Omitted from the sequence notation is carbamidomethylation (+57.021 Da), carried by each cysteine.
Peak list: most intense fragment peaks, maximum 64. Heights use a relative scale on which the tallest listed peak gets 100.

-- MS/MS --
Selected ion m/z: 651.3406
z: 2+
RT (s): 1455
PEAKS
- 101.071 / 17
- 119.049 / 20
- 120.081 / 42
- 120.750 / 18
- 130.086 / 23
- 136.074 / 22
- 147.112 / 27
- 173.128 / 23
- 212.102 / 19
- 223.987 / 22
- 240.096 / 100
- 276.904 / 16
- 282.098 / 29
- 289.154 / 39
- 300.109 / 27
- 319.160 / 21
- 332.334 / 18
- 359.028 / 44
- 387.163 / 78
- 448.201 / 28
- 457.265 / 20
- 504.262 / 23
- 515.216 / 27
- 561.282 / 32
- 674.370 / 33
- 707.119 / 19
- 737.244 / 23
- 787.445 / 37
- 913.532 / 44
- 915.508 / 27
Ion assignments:
- y1, 147.11
- y3, 319.16
- y4, 448.20
- y5, 561.28
- y6, 674.37
- y7, 787.45
- y8, 915.51
- b2, 240.10
- b3, 387.16
- b4, 515.22
- y1-NH3, 130.09
- a2, 212.10
- immonium Q, 101.07
- immonium F, 120.08
Peptide call: [Formyl]-NPFQLIIEGDK
Estimated confidence: probable, 90%
Modifications: formylation on the N-terminus
Molecular formula: C59H92N14O19
Calculated monoisotopic mass: 1300.6663 Da
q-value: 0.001
Protein: Acetylornithine deacetylase (argE, P54638)
Residues: 117-127
Organism: Dictyostelium discoideum
Measured neutral mass: 1300.667 Da
Residues the ladder does not order: N1-P2, G9-D10

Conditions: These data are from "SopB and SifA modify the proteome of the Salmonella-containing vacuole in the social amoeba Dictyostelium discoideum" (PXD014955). Organisms in this study: Dictyostelium discoideum and Salmonella enterica subsp. enterica serovar Typhimurium str. 14028S. Recorded for this sample: fraction: gel slice 5. Cleaved with trypsin. Measured on Q Exactive (HCD).